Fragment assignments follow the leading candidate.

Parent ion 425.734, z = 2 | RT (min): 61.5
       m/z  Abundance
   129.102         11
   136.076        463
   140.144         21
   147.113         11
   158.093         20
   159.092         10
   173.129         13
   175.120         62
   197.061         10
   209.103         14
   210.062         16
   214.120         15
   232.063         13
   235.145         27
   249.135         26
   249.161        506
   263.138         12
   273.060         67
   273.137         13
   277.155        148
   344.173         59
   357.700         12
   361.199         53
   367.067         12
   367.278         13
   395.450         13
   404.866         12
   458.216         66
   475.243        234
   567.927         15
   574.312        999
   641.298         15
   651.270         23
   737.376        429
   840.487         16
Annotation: 136.076 = immonium Y, 158.093 = y1-NH3, 159.092 = immonium W, 175.120 = y1, 214.120 = int VN, 235.145 = int YV-CO, 249.161 = a2, 263.138 = int YV, 277.155 = b2, 344.173 = y2-NH3, 361.199 = y2, 458.216 = y3-NH3, 475.243 = y3, 574.312 = y4, 737.376 = y5
Likeliest peptide: LYVNWR
Confidence in the match: very high
PTMs: none | Share of listed intensity explained: 90% | Bonds covered: 5 of 5 | Measured neutral mass: 849.453 Da | Order not shown by the fragments: none

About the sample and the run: Taxonomy: Homo sapiens. Protease: trypsin. Note that fragmentation was by HCD.